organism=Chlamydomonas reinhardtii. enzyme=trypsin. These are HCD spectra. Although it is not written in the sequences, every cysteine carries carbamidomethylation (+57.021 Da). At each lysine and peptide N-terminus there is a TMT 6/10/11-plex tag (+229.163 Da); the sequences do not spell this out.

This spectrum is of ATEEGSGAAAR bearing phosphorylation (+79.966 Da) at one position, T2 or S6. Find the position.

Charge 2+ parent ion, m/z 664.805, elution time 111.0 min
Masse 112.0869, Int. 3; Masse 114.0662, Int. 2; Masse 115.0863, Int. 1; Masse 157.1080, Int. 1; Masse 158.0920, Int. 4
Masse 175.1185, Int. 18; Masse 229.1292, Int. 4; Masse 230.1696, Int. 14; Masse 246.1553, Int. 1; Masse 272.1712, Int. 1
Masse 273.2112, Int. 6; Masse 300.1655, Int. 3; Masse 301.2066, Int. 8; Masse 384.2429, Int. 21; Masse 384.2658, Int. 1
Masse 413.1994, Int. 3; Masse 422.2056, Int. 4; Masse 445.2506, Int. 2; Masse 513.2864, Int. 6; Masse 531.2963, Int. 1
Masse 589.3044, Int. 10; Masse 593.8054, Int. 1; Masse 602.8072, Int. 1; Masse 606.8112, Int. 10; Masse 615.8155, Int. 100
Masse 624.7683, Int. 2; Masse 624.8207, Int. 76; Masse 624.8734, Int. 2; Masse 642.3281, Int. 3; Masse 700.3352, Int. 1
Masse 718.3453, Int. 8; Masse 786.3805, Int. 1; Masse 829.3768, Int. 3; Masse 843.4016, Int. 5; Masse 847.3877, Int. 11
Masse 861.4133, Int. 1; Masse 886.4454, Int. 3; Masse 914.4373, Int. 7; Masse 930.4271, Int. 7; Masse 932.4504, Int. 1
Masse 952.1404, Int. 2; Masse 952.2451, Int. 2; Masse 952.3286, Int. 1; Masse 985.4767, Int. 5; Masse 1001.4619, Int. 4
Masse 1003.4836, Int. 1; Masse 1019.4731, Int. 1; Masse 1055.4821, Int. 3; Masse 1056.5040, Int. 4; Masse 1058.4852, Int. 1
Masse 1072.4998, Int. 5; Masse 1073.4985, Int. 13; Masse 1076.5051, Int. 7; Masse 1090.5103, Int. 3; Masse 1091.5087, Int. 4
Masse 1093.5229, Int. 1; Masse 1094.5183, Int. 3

The site is T2, that is, AT[Phospho]EEGSGAAAR. The site that agrees with y7 at 589.3044, y8 at 718.3453 and y9 at 847.3877 is T2 and not S6.

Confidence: very strong, 99%
Ion assignments:
175.12: y1
246.16: y2
445.25: y5
589.30: y7
718.35: y8
847.39: y9
301.21: b1
157.11: y1-H2O
158.09: y1-NH3
229.13: y2-NH3
300.17: y3-NH3
700.34: y8-H2O
829.38: y9-H2O
930.43: y10-H3PO4
384.24: b2-H3PO4
513.29: b3-H3PO4
642.33: b4-H3PO4
786.38: b6-H3PO4
843.40: b7-H3PO4
914.44: b8-H3PO4
985.48: b9-H3PO4
1056.50: b10-H3PO4
273.21: a1
615.82: precursor-H3PO4^2
112.09: immonium R-NH3
230.17: intact tag